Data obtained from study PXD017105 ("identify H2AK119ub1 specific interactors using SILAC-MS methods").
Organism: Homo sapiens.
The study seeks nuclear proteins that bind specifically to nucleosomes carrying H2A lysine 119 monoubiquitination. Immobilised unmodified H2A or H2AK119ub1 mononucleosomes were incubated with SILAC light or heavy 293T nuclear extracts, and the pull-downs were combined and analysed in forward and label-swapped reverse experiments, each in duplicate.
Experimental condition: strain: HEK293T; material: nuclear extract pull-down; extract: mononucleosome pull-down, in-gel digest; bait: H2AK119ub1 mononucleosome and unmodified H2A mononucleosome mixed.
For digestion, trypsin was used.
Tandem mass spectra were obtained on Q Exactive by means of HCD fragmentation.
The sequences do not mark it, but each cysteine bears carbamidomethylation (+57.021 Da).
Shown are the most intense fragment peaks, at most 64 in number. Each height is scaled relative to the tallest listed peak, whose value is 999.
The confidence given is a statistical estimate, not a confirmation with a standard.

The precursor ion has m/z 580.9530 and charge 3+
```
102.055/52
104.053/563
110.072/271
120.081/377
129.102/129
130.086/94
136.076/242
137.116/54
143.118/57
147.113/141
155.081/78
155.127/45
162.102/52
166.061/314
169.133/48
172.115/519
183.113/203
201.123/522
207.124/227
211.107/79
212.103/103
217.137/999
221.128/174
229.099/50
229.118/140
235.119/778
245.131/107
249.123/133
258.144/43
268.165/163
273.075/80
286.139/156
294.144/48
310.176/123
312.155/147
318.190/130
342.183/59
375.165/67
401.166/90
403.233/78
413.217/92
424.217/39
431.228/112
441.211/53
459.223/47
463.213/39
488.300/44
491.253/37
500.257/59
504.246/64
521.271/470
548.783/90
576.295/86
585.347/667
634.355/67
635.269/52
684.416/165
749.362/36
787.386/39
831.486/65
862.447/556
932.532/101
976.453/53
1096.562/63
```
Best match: MLDGLDPHPMLPNYK
Estimated probability: 99%
Calculated monoisotopic mass: 1739.8375 Da | Precursor mass error: -0.2 ppm | Bond coverage: 10 of 14 | Source protein: DNA topoisomerase 2-beta (TOP2B, Q02880) | Stretches of unproven order: M1-L2, D3-D6
What each peak is: y1 +K = 147.113 | y2 +Y = 310.176 | y3 +N = 424.217 | y4 +P = 521.271 | y5 +L = 634.355 | y7 +PM = 862.447 | y8++ +H = 500.257 | y9 +P = 1096.562 | y9++ = 548.783 | b2 +ML = 245.131 | b9 = 976.453 | y1-H2O = 129.102 | y1-NH3 = 130.086 | y4-NH3 = 504.246 | a2 = 217.137 | LDG internal = 286.139 | PML internal = 342.183 | PNY internal = 375.165 | DGLD internal = 401.166 | PHPM internal = 463.213 | PHPML internal = 576.295 | imm(M) = 104.053 | imm(H) = 110.072 | imm(Y) = 136.076